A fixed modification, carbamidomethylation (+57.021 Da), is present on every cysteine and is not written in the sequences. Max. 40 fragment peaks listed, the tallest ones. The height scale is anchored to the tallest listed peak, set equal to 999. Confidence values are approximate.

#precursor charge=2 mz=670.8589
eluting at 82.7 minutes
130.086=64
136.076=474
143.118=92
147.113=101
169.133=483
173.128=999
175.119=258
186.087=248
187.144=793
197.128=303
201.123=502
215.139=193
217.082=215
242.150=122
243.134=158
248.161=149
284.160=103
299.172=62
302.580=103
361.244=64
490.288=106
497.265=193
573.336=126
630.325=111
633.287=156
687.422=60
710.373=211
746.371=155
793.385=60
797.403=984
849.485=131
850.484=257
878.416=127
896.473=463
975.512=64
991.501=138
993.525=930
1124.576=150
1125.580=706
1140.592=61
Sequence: SLFPVSGYELTK
Conf.: 0.99
PTMs: none; Chemical formula: C63H97N13O19; Calculated monoisotopic mass: 1339.7024 Da; Precursor error: +0.7 ppm; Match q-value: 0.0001; From protein: Ornithine aminotransferase (KK1_037542, A0A151RET5); Position in protein: 388-399; Organism: Cajanus cajan
Explained peaks: y1-NH3 = 130.086; imm(Y) = 136.076; y1 = 147.113; internal-PV-CO = 169.133; a2 = 173.128; internal-LT-CO = 187.144; internal-PV = 197.128; b2 = 201.123; internal-LT = 215.139; internal-EL = 243.134; y2 = 248.161; internal-PVS = 284.160; y3 = 361.244; y4 = 490.288; y9^2+ = 497.265; internal-PVSGYE = 633.287; y6 = 710.373; y7 = 797.403; y8 = 896.473; y9-H2O = 975.512; y9 = 993.525; y10 = 1140.592

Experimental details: organism=Cajanus cajan. The sample was digested using trypsin. The data come from Q Exactive HF.